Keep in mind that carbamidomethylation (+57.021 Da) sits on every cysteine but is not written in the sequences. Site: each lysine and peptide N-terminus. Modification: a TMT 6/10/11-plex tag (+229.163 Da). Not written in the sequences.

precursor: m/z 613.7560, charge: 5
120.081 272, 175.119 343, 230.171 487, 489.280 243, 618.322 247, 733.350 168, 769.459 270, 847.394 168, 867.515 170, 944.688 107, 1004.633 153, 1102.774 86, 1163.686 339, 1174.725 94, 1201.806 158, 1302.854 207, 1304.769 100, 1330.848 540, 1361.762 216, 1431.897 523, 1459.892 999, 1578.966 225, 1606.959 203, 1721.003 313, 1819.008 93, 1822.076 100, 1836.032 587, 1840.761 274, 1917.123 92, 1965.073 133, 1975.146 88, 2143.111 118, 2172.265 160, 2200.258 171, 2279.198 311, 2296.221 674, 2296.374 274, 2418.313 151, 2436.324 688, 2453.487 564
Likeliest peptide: AAFQKQNDTPKGPQPPTVSPIR
Confidence in the match: fairly confident
Calculated mass: 3063.7438 Da
Precursor mass error: -0.1 ppm
Matched intensity: 19%
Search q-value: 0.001
Protein: 28S rRNA (cytosine(4447)-C(5))-methyltransferase (NOP2, P46087)
Protein's organism: Homo sapiens
Precursor neutral mass: 3063.744 Da
Fragment annotation:
120.081,F immonium
175.119,y(1)
230.171,tag ion
489.280,y(9)-NH3 2+
769.459,y(7)
1004.633,b(5)
1361.762,b(8)
1917.123,b(11)

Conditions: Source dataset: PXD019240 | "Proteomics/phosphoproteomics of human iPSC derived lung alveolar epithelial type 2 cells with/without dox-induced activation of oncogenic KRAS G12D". The sample was obtained from Homo sapiens. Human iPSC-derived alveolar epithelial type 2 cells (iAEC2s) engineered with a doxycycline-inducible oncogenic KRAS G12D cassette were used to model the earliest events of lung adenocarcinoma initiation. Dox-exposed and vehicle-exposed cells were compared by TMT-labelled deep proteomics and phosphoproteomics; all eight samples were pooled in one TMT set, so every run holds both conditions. Conditions of this sample: strain: iPSC line with NKX2-1 GFP and SFTPC tdTomato reporters; material: iPSC-derived alveolar epithelial type 2 cells; genotype: doxycycline-inducible KRAS G12D in AAVS1; extract: whole proteome; tmt mix: doxycycline vs vehicle. Protease: trypsin. The instrument was Q Exactive HF-X. Fragment m/z values are singly charged equivalents where a charge could be assigned, and as recorded otherwise.